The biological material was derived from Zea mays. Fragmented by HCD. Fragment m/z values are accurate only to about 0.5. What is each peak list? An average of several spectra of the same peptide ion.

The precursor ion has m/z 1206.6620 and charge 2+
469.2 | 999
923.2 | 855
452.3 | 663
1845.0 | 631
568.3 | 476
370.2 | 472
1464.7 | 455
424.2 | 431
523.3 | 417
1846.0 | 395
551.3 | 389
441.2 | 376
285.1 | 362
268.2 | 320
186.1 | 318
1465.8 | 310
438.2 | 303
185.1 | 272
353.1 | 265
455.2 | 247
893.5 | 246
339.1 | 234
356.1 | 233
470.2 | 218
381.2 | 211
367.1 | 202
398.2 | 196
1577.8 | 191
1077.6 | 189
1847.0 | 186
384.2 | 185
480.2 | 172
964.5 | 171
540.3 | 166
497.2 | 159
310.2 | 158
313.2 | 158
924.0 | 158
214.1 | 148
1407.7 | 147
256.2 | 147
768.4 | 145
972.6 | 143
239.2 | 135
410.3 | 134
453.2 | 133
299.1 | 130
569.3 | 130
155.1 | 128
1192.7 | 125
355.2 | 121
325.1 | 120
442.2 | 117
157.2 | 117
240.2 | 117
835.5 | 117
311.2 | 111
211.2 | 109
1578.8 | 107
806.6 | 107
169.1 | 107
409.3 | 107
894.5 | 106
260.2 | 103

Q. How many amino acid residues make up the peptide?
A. The peptide has 25 residues.

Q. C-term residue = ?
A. K = lysine.

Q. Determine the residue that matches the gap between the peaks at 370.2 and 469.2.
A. The spacing comes out at 99.0. That corresponds to valine (V), residue mass 99.1.

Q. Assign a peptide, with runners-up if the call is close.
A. ALANVVPGLIGGSADLASSNMTLLK
ID confidence: very high

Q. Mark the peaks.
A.
mz,ion
260.2,y2 +LK
806.6,y7
893.5,y8 +S
964.5,y9 +A
1077.6,y10 +L
1192.7,y11 +D
1407.7,y14 +GSA
1464.7,y15 +G
1577.8,y16 +I
1845.0,y19 +PGL
923.2,y19++
972.6,y20++ +V
185.1,b2 +AL
256.2,b3 +A
370.2,b4 +N
469.2,b5 +V
568.3,b6 +V
835.5,b9 +PGL
355.2,y3-H2O
239.2,b3-NH3
353.1,b4-NH3
452.3,b5-NH3
551.3,b6-NH3
157.2,a2
441.2,a5
540.3,a6
453.2,b5-NH3 isotope
470.2,b5 isotope
569.3,b6 isotope
894.5,y8 isotope
1465.8,y15 isotope
1578.8,y16 isotope
1846.0,y19 isotope

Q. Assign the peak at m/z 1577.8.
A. m/z 1577.8 represents y16, namely the last 16 residues (IGGSADLASSNMTLLK), charge 1+.

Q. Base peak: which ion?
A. m/z 469.2 corresponds to b5, i.e. the first 5 residues (ALANV), charge 1+.

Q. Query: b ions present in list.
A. b2, b3, b4, b5, b6 and b9.

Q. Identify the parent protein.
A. Transketolase, chloroplastic (Q7SIC9), residues 378 to 402.